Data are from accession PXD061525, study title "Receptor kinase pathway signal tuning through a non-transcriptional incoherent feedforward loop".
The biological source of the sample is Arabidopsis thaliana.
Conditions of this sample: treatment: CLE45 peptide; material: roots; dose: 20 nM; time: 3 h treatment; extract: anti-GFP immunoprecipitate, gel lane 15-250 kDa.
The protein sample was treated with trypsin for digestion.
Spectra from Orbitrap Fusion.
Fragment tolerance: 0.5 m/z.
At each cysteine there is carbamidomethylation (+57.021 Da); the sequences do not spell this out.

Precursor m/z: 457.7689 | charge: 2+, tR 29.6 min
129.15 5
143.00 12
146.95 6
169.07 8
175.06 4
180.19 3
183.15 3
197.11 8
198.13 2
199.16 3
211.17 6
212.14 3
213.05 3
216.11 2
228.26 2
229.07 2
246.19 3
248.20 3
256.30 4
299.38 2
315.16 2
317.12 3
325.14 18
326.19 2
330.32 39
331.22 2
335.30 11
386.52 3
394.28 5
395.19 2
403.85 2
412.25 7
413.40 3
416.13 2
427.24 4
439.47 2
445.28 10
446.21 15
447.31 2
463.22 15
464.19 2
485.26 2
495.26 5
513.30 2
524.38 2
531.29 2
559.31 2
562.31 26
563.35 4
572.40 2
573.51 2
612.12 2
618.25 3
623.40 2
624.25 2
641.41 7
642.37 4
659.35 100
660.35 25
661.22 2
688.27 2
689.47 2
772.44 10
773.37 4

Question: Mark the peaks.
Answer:
248.20	y2 +TK
335.30	y3 +S
463.22	y4 +Q
562.31	y5 +V
659.35	y6 +P
330.32	y6^2
772.44	y7 +L
143.00	b2 +AA
256.30	b3 +L
129.15	y1-H2O
317.12	y3-H2O
445.28	y4-H2O
446.21	y4-NH3
641.41	y6-H2O
325.14	a4
447.31	y4-NH3 13C
464.19	y4 13C
660.35	y6 13C
773.37	y7 13C

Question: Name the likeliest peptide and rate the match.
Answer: AALPVQSTK
Conf.: 0.99
Could also be: nothing close